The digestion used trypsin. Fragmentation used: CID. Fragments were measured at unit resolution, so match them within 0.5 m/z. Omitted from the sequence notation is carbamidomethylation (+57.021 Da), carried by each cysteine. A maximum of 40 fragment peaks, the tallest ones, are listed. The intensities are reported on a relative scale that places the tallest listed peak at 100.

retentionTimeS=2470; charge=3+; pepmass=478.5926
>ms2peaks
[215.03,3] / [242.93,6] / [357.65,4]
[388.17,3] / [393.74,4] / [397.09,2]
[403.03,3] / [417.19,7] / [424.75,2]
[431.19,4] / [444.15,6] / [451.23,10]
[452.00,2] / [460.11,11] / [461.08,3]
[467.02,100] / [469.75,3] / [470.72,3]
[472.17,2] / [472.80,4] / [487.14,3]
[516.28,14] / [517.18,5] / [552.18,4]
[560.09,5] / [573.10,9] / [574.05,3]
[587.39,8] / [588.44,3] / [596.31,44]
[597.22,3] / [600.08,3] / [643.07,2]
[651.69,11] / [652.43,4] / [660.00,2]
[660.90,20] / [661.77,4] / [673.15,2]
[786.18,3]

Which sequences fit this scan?
IENKNDFELALK (0.99)

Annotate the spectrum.
444.15 -> y(4)+, 573.10 -> y(5)+, 596.31 -> y(10)++, 660.90 -> y(11)++, 357.65 -> b(6)++, 431.19 -> b(7)++, 552.18 -> b(9)++, 651.69 -> y(11)-H2O++, 467.02 -> b(4)-H2O+, 215.03 -> a(2)+, 574.05 -> y(5)+ isotope

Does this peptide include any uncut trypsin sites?
1 altogether: after K4.

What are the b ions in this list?
b6, b7 and b9.

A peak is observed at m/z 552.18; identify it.
The signal at m/z 552.18 corresponds to b(9)++, namely the first 9 residues (IENKNDFEL), charge 2+.

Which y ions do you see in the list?
y4, y5, y10 and y11.